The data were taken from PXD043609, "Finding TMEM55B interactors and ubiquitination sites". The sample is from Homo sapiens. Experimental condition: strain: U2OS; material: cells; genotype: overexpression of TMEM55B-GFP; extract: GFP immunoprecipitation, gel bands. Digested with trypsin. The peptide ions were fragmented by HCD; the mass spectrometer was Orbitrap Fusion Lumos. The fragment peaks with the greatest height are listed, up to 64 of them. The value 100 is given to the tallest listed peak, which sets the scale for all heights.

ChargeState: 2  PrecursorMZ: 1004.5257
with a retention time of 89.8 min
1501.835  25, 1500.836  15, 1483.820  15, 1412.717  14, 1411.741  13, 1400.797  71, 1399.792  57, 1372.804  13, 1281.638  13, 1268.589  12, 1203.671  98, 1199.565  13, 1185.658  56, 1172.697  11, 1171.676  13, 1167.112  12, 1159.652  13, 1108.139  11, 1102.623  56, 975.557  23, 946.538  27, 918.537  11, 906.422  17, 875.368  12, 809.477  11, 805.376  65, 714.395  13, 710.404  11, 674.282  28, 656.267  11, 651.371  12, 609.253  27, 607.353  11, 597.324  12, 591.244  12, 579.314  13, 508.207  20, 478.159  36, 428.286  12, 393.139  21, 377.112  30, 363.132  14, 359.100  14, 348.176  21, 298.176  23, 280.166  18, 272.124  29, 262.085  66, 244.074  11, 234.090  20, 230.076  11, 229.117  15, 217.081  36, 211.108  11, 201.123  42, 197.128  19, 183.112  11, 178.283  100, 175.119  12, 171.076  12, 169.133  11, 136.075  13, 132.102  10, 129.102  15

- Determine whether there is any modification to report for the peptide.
  Yes (carbamidomethylation on C16).

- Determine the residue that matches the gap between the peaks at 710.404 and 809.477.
  Spacing 99.073 -> valine (V), residue mass 99.068.

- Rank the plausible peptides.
  DLGPTLLVHGVTPVTC(cam)TDL, probability 99%

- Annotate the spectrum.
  [(132.10, "y1"), (169.13, "internal-PV-28"), (197.13, "internal-PV"), (201.12, "a2"), (211.11, "b2-18"), (217.08, "internal-TD"), (229.12, "b2"), (234.09, "internal-TC(cam)-28"), (244.07, "internal-TC(cam)-18"), (262.09, "internal-TC(cam)"), (280.17, "internal-VTP-18"), (298.18, "internal-VTP"), (348.18, "y3"), (359.10, "internal-C(cam)TD-18"), (363.13, "internal-TC(cam)T"), (377.11, "internal-C(cam)TD"), (478.16, "internal-TC(cam)TD"), (508.21, "y4"), (579.31, "b6-18"), (591.24, "y5-18"), (597.32, "b6"), (609.25, "y5"), (674.28, "internal-PVTC(cam)TD"), (710.40, "b7"), (805.38, "y7"), (809.48, "b8"), (906.42, "y8"), (918.54, "a9"), (946.54, "b9"), (1102.62, "b11"), (1185.66, "b12-18"), (1199.57, "y11"), (1203.67, "b12"), (1399.79, "b14"), (1400.80, "b14 isotope"), (1500.84, "b15"), (1501.84, "b15 isotope")]